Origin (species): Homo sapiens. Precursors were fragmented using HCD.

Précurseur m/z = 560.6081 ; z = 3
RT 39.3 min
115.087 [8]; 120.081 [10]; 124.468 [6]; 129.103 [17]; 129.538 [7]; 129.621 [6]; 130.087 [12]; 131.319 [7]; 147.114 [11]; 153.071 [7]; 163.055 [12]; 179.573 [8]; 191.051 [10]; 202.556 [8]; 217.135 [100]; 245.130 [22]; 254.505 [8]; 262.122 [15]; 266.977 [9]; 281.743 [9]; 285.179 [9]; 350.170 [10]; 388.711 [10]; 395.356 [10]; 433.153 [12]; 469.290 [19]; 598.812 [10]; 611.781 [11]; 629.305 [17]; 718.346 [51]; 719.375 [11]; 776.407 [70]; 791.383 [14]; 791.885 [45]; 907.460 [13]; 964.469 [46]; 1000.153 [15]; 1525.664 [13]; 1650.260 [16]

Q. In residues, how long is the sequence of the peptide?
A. Residues: 17.

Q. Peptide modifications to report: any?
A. The answer is no.

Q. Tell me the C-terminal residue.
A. Lysine (K).

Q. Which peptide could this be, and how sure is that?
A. PFGGVGNSGMGSYHGKK
Estimated confidence: near certain

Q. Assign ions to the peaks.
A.
- y1, 147.114
- y4, 469.290
- y6, 719.375
- y7, 776.407
- y7²⁺, 388.711
- y8, 907.460
- y9, 964.469
- y12²⁺, 611.781
- y15²⁺, 718.346
- y16²⁺, 791.885
- b2, 245.130
- b7, 629.305
- y1-H2O, 129.103
- y1-NH3, 130.087
- a2, 217.135
- int(FGG), 262.122
- imm. F, 120.081

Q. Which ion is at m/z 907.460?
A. mz=907.460; ion=y8; description=the last 8 residues (MGSYHGKK), charge 1+

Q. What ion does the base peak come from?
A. m/z 217.135 is identified as a2, representing the first 2 residues (PF), charge 1+, minus CO.

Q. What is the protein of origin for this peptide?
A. Aldehyde dehydrogenase, dimeric NADP-preferring (ALDH3A1, P30838), residues 401 to 417.

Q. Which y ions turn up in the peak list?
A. y1, y4, y6, y7, y8, y9, y12, y15 and y16.